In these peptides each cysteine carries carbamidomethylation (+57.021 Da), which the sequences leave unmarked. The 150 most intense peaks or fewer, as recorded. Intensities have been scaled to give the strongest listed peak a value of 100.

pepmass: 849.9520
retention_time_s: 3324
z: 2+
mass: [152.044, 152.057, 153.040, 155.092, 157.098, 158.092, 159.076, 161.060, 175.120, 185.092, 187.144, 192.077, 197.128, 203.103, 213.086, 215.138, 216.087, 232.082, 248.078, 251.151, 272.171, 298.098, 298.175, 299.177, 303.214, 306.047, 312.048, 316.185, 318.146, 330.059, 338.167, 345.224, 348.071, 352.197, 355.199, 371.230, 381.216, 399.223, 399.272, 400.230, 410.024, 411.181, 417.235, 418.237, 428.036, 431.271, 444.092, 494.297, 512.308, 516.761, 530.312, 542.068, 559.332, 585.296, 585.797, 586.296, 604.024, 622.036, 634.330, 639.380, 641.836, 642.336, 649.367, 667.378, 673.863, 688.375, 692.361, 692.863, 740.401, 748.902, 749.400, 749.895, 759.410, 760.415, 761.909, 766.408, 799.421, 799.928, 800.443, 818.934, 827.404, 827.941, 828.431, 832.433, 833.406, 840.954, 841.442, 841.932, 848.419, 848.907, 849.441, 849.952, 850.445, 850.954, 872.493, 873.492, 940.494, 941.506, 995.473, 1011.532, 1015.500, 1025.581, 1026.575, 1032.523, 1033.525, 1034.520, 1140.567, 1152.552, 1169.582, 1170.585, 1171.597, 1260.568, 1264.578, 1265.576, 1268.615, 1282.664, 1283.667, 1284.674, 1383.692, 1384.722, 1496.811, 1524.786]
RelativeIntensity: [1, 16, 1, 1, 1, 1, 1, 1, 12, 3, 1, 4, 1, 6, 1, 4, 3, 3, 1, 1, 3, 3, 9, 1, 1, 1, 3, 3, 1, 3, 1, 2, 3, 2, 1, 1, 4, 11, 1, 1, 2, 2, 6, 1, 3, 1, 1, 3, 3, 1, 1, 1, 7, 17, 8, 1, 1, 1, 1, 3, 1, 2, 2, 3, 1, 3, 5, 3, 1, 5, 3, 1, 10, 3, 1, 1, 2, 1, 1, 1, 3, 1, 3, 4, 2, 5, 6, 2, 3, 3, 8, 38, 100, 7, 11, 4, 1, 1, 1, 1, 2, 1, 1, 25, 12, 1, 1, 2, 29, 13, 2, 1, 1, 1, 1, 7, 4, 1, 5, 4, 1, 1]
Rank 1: TTLTLHCIAEQQKR (near certain)
Monoisotopic mass: 1697.8883 Da
Bonds covered: 13 of 13
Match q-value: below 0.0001
From protein: Protein RecA (recA, Q5LRU0)
Protein positions: 77-90
Organism: Ruegeria pomeroyi
Measured neutral mass: 1697.889 Da
Fragment assignments:
  158.092 y1-NH3
  175.120 y1
  185.092 b2-H2O
  187.144 internal TL-CO
  197.128 internal TL-H2O
  203.103 b2
  215.138 internal TL
  251.151 internal LH
  298.098 internal HC
  298.175 b3-H2O
  299.177 b3-H2O M+1
  303.214 y2
  316.185 b3
  352.197 internal TLH
  399.223 b4-H2O
  400.230 b4-H2O M+1
  411.181 internal LHC
  417.235 b4
  418.237 b4 M+1
  431.271 y3
  512.308 b5-H2O
  516.761 y8++
  530.312 b5
  559.332 y4
  585.296 y9++
  585.797 y9++ M+1
  586.296 y9++ M+2
  639.380 a6
  641.836 y10++
  649.367 b6-H2O
  667.378 b6
  688.375 y5
  692.361 y11++
  692.863 y11++ M+1
  740.401 y12-NH3++
  748.902 y12++
  749.400 y12++ M+1
  759.410 y6
  760.415 y6 M+1
  799.421 y13++
  799.928 y13++ M+1
  827.404 b7
  840.954 prec-H2O++
  841.442 prec-NH3++
  849.952 prec++
  872.493 y7
  873.492 y7 M+1
  940.494 b8
  1011.532 b9
  1015.500 y8-NH3
  1032.523 y8
  1033.525 y8 M+1
  1034.520 y8 M+2
  1140.567 b10
  1152.552 y9-NH3
  1169.582 y9
  1170.585 y9 M+1
  1171.597 y9 M+2
  1268.615 b11
  1282.664 y10
  1283.667 y10 M+1
  1284.674 y10 M+2
  1383.692 y11
  1496.811 y12
  1524.786 b13

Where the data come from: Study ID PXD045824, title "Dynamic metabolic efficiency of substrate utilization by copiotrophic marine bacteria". The study's record names Alteromonas macleodii and Ruegeria pomeroyi DSS-3. Conditions of this sample: strain: DSS-3; material: cells; medium: glucose + acetate. The proteins underwent trypsin digestion. Instrument = Orbitrap Fusion.